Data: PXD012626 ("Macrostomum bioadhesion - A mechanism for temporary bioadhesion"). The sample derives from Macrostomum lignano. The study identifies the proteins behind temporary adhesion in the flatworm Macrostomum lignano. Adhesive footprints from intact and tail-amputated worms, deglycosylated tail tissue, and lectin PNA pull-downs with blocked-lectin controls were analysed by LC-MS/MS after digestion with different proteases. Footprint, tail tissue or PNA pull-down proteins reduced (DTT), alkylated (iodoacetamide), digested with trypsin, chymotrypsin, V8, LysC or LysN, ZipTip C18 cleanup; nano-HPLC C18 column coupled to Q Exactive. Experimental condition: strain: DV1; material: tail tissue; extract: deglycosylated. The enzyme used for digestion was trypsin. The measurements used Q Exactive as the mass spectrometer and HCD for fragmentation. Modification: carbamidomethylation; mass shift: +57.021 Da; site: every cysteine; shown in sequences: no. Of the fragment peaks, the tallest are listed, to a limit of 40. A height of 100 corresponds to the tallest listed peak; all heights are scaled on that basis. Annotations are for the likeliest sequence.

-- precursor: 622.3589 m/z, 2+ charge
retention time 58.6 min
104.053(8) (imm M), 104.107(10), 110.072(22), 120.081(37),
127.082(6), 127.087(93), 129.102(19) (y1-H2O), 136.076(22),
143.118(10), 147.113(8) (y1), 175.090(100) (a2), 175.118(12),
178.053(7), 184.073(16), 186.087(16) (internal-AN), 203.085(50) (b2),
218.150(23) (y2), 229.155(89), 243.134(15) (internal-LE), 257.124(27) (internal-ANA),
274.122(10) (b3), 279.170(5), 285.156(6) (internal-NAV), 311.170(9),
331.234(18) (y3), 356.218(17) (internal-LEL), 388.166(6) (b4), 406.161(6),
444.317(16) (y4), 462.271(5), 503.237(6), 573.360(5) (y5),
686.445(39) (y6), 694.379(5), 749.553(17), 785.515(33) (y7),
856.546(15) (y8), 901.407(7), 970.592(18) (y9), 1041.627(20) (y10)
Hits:
#1 AMANAVLELLAK, probability 99%
Chemical formula: C55H98N14O16S | Theoretical neutral mass: 1242.7006 Da | Mass error: +2.1 ppm | Bonds covered: 10 of 11 | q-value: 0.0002 | Neutral mass: 1242.703 Da | Order not fixed by the main ion series: A1-M2